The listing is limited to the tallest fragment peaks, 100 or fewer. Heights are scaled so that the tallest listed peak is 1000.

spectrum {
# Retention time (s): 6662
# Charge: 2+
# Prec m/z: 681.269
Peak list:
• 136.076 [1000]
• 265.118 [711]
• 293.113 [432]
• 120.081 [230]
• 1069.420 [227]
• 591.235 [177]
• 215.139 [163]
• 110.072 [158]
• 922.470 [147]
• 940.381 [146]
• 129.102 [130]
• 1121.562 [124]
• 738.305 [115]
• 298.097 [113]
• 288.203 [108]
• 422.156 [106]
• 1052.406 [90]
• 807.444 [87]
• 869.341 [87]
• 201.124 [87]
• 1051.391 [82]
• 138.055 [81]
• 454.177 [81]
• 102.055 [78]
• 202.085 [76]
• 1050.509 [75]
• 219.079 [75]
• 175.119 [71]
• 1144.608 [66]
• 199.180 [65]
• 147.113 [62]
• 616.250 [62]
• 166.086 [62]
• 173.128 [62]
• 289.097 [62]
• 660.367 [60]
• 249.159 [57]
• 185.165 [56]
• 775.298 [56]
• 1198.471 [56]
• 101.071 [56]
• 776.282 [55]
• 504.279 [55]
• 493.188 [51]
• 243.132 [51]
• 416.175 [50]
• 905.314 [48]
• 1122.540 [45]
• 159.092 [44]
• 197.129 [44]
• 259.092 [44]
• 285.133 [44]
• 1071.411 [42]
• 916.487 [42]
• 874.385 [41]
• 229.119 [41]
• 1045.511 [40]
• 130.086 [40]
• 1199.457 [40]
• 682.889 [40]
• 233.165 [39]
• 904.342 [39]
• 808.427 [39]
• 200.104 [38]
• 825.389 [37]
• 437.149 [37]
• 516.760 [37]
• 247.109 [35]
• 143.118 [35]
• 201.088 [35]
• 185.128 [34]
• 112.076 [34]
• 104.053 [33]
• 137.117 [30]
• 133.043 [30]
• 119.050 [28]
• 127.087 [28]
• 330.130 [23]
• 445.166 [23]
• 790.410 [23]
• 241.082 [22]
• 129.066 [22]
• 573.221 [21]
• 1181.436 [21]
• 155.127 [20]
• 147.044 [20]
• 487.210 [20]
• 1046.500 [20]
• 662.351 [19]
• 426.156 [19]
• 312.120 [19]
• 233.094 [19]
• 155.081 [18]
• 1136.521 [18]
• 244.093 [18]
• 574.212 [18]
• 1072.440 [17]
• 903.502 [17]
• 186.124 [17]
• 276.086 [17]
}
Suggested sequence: YEEAMFHC(+57.02)QF (confidence 99%)
Modified residues: carbamidomethylation on C8
Chemical formula: C61H80N14O18S2
Calculated mass: 1360.5216 Da
Matched intensity: 58%
Bonds covered: 8 of 9
From protein: Inactive tyrosine-protein kinase 7 (PTK7, Q13308)
Observed mass: 1360.523 Da
Residues the ladder does not order: C8-Q9
Peak labels:
* 166.086 = y(1)
* 454.177 = y(3)
* 591.235 = y(4)
* 738.305 = y(5)
* 869.341 = y(6)
* 940.381 = y(7)
* 1069.420 = y(8)
* 1198.471 = y(9)
* 293.113 = b(2)
* 422.156 = b(3)
* 493.188 = b(4)
* 437.149 = y(3)-NH3
* 573.221 = y(4)-H2O
* 574.212 = y(4)-NH3
* 1052.406 = y(8)-NH3
* 1181.436 = y(9)-NH3
* 265.118 = a(2)
* 201.088 = internal-EA
* 241.082 = internal-EE-H2O
* 259.092 = internal-EE
* 285.133 = internal-FH
* 289.097 = internal-C(+57.02)Q
* 298.097 = internal-HC(+57.02)
* 312.120 = internal-EEA-H2O
* 330.130 = internal-EEA
* 416.175 = internal-MFH
* 426.156 = internal-HC(+57.02)Q
* 445.166 = internal-FHC(+57.02)
* 487.210 = internal-AMFH
* 101.071 = immonium Q
* 102.055 = immonium E
* 104.053 = immonium M
* 110.072 = immonium H
* 120.081 = immonium F
* 133.043 = immonium C(cam)
* 136.076 = immonium Y

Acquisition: The sample analysed here came from Homo sapiens. Experimental condition: material: FFPE prostate tissue; extract: whole cell protein extract; method: super-SILAC spike-in, SAX fractionation, Q Exactive. Acquired with HCD fragmentation.